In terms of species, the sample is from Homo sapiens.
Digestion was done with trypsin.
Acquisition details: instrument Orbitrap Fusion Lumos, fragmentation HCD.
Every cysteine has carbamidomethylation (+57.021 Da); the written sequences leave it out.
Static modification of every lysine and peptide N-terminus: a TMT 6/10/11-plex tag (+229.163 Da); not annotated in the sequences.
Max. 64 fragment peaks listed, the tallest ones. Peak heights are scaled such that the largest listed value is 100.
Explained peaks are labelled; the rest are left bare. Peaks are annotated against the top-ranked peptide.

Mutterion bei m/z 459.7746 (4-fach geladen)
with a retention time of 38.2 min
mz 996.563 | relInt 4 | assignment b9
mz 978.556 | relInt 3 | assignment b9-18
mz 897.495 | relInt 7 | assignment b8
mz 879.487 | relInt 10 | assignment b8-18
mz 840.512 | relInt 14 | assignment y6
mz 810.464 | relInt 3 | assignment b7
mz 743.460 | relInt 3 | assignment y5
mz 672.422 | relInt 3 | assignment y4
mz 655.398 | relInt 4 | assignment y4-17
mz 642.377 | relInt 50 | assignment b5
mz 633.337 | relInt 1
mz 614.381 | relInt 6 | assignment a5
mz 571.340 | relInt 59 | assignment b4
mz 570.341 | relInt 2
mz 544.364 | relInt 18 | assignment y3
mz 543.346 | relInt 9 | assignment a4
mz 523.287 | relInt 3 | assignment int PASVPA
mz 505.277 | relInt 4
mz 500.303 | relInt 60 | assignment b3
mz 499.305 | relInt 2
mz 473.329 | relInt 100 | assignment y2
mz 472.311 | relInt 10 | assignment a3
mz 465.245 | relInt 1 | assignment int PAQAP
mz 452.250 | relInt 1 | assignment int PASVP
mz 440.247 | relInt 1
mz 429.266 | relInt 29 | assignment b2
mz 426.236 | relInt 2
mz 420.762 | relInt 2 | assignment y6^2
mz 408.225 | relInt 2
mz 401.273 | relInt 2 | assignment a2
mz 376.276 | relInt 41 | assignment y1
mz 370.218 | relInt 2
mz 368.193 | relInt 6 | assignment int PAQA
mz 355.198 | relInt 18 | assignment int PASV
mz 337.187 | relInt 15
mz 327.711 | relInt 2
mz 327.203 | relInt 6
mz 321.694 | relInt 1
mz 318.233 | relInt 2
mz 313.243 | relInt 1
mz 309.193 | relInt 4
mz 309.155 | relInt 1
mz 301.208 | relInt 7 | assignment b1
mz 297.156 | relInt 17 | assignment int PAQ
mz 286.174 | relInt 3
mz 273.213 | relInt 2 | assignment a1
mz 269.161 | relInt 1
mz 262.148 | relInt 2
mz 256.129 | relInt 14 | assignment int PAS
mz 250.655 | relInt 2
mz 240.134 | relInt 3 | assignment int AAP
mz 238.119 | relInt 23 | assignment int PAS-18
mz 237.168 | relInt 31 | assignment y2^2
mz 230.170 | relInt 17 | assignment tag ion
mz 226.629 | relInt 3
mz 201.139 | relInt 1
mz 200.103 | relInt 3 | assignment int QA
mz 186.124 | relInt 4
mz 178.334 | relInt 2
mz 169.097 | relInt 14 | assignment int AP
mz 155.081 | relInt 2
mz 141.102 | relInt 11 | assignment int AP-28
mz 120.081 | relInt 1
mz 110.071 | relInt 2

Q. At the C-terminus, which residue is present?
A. Lysine, written K.

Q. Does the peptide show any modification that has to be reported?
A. The answer is no.

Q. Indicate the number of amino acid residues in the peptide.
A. Residue count: 15.

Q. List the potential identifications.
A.
1. AQAAAPASVPAQAPK (99%)

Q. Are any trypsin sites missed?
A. No.

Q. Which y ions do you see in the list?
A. y1, y2, y3, y4, y5 and y6.